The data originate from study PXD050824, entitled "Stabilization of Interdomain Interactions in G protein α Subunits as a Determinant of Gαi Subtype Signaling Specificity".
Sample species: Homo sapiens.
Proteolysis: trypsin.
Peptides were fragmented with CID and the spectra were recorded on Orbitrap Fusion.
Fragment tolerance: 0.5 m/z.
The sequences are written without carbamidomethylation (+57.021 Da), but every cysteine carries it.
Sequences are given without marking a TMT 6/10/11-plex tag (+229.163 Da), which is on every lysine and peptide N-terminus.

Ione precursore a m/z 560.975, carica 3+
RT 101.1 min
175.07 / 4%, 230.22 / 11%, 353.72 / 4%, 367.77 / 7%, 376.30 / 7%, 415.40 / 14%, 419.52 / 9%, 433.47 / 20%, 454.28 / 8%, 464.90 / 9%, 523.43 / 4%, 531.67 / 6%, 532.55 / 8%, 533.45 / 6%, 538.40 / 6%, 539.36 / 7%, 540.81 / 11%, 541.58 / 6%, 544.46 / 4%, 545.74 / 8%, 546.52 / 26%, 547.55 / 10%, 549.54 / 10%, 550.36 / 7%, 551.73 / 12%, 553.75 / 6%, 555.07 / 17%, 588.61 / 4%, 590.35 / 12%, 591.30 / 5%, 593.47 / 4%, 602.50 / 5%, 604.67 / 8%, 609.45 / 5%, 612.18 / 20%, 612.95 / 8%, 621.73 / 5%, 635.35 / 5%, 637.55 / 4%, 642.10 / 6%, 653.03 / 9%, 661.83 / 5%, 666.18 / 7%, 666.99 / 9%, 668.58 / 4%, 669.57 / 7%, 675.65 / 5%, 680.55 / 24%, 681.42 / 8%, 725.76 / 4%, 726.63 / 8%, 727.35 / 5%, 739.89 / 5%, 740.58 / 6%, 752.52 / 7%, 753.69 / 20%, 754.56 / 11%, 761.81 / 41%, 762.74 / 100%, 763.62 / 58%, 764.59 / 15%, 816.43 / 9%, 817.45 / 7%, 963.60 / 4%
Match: FKMPEMHFR
Posterior probability: 99%
Chemical formula: C72[13C]8H123N17[15N]2O16S2
Calculated monoisotopic mass: 1679.9046 Da
Intensity explained: 22%
Bonds covered: 6 of 8
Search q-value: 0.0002
Observed mass: 1679.903 Da
Residues the ladder does not order: K2-M3, P4-E5
Fragment ions:
175.07 / 4% <y1>, 230.22 / 11% <y3^2>, 353.72 / 4% <?>, 367.77 / 7% <?>, 376.30 / 7% <?>, 415.40 / 14% <?>, 419.52 / 9% <?>, 433.47 / 20% <b3^2>, 454.28 / 8% <?>, 464.90 / 9% <?>, 523.43 / 4% <?>, 531.67 / 6% <?>, 532.55 / 8% <?>, 533.45 / 6% <?>, 538.40 / 6% <?>, 539.36 / 7% <?>, 540.81 / 11% <?>, 541.58 / 6% <?>, 544.46 / 4% <?>, 545.74 / 8% <?>, 546.52 / 26% <b5^2>, 547.55 / 10% <?>, 549.54 / 10% <?>, 550.36 / 7% <?>, 551.73 / 12% <?>, 553.75 / 6% <?>, 555.07 / 17% <parent-H2O^3>, 588.61 / 4% <?>, 590.35 / 12% <y4>, 591.30 / 5% <y4 13C>, 593.47 / 4% <?>, 602.50 / 5% <?>, 604.67 / 8% <?>, 609.45 / 5% <?>, 612.18 / 20% <b6^2>, 612.95 / 8% <?>, 621.73 / 5% <?>, 635.35 / 5% <?>, 637.55 / 4% <?>, 642.10 / 6% <?>, 653.03 / 9% <y8^2>, 661.83 / 5% <?>, 666.18 / 7% <?>, 666.99 / 9% <?>, 668.58 / 4% <?>, 669.57 / 7% <?>, 675.65 / 5% <?>, 680.55 / 24% <b7^2>, 681.42 / 8% <?>, 725.76 / 4% <?>, 726.63 / 8% <?>, 727.35 / 5% <?>, 739.89 / 5% <?>, 740.58 / 6% <?>, 752.52 / 7% <?>, 753.69 / 20% <?>, 754.56 / 11% <?>, 761.81 / 41% <?>, 762.74 / 100% <?>, 763.62 / 58% <?>, 764.59 / 15% <?>, 816.43 / 9% <y6>, 817.45 / 7% <?>, 963.60 / 4% <?>